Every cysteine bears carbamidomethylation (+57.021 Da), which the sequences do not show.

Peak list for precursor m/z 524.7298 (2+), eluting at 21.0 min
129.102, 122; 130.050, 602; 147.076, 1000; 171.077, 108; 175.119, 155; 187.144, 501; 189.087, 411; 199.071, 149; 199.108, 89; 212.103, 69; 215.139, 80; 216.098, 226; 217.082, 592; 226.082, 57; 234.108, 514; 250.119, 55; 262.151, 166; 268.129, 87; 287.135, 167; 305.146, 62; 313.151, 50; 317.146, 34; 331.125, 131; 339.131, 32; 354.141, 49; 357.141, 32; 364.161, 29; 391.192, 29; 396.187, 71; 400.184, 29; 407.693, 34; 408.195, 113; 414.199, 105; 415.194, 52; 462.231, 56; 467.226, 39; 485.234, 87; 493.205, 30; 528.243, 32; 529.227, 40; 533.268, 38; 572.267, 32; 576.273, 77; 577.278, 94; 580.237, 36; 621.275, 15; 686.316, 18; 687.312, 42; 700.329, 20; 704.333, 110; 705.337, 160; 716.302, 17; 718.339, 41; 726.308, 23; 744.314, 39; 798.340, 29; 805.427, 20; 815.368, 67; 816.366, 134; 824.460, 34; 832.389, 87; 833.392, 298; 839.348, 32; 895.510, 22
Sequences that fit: {"SENPTSQASQ": "confident, 99%"}
Chemical formula: C40H65N13O20; Theoretical neutral mass: 1047.4469 Da; Error: -1.7 ppm; Cleavages seen: 7 of 9; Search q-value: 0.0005; Precursor neutral mass: 1047.445 Da; Residues whose order the peaks leave open: S1-E2, S6-Q7
Peak identities: 130.050 y1-17, 147.076 y1, 189.087 a2, 199.071 b2-18, 199.108 internal PT, 212.103 internal NP, 216.098 y2-18, 217.082 b2, 234.108 y2, 287.135 y3-18, 305.146 y3, 313.151 internal NPT, 317.146 internal TSQ, 331.125 b3, 400.184 internal NPTS, 414.199 internal PTSQ, 415.194 y4-18, 485.234 internal PTSQA, 529.227 b5, 572.267 internal PTSQAS, 621.275 y6, 700.329 y7-18, 718.339 y7, 726.308 b7-18, 744.314 b7, 798.340 b8-17, 815.368 b8, 832.389 y8
Probable co-eluting peptide: TLQQNAESR, 2+, precursor 523.76. Ions: 175.119 y1, 215.139 b2, 262.151 y2, 391.192 y3, 462.231 y4, 576.273 y5, 704.333 y6

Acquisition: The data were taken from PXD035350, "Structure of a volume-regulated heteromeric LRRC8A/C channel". Species listed for the study: Homo sapiens and Mus musculus. The sample was digested using trypsin. What were the spectra measured on? Orbitrap Exploris 480.